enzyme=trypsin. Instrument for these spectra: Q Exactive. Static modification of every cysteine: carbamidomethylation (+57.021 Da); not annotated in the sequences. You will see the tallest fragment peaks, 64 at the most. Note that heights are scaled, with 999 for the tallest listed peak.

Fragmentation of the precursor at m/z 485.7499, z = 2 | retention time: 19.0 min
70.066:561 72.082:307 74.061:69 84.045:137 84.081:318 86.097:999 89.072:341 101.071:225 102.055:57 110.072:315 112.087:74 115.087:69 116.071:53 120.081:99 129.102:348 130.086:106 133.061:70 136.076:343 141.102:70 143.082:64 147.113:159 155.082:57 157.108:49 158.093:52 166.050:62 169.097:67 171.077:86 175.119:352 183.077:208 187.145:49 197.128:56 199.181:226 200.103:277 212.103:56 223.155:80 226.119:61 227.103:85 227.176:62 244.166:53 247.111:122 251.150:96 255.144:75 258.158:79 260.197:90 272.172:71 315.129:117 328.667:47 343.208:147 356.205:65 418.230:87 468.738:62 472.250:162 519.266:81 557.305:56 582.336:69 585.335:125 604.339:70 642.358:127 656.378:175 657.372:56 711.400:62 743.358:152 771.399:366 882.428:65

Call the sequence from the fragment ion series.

Given a precursor m/z of 485.7499 and a charge of 2+, the neutral mass equals 969.485 Da.

Take water plus a proton (19.018) as the start and read the y series from the C-terminus:
y1 175.119: +156.101 = R
y2 272.172: +97.053 = P
y3 343.208: +71.036 = A
y4 472.250: +129.042 = E
y5 585.335: +113.085 = L/I
y6 656.378: +71.043 = A
y7 771.399: +115.021 = D
The gap from the last y ion to the whole peptide (MH+) is 199.09, which corresponds to a gap, perhaps A + Q

b-ion series, N-terminus onward, starting at 1.007 (a proton):
b2 200.103: +199.096 = a gap, perhaps A + Q
b3 315.129: +115.026 = D

That gives <199.096>DALEAPR; these steps do not settle the rest. Leu and Ile weigh the same, so both are written L.

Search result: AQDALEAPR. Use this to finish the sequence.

- AQ: calculated 199.096, observed 199.096
The peptide's calculated mass is 969.488 Da.

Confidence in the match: 99%
Ions assigned: 70.07 -> P immonium; 84.05 -> E-H2O immonium; 86.10 -> L/I immonium; 101.07 -> Q immonium; 102.06 -> E immonium; 112.09 -> R-NH3 immonium; 141.10 -> internal AP-CO; 157.11 -> y1-H2O; 158.09 -> y1-NH3; 169.10 -> internal AP; 175.12 -> y1; 183.08 -> b2-NH3; 200.10 -> b2; 255.14 -> y2-NH3; 272.17 -> y2; 315.13 -> b3; 343.21 -> y3; 472.25 -> y4; 585.34 -> y5; 656.38 -> y6; 771.40 -> y7; 882.43 -> y8-NH3